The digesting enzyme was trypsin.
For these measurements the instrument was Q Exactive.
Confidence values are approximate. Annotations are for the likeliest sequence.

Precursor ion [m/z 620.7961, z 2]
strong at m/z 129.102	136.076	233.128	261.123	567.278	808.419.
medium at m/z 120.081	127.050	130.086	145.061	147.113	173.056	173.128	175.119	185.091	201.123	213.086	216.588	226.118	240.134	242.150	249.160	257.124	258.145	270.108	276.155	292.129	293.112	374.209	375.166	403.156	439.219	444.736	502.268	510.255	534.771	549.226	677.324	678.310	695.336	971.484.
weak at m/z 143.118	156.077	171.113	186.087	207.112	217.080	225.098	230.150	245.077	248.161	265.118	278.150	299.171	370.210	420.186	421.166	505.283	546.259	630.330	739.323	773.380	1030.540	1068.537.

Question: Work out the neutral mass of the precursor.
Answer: Computed: 1239.578 Da. Method: (m/z − 1.00728) × 2.

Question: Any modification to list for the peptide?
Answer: Modifications to report: none.

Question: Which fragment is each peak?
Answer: 147.113: y1 | 276.155: y2 | 439.219: y3 | 510.255: y4 | 567.278: y5 | 695.336: y6 | 808.419: y7 | 971.484: y8 | 1068.537: y9 | 534.771: y9²⁺ | 173.056: b2 | 270.108: b3 | 546.259: b5 | 129.102: y1-H2O | 130.086: y1-NH3 | 258.145: y2-H2O | 677.324: y6-H2O | 678.310: y6-NH3 | 145.061: a2 | 185.091: int. DP-CO | 186.087: int. QG | 213.086: int. DP | 233.128: int. PY-CO | 242.150: int. LQ | 257.124: int. QGA | 261.123: int. PY | 265.118: int. YE-CO | 292.129: int. GAY | 293.112: int. YE | 299.171: int. LQG | 370.210: int. LQGA | 374.209: int. PYL | 420.186: int. QGAY | 502.268: int. PYLQ | 136.076: immonium Y

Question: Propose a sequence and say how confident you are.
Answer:
1. GDPYLQGAYEK (prob. 99%)

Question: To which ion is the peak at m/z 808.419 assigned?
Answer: m/z: 808.419 | Ion: y7 | Description: the last 7 residues (LQGAYEK), charge 1+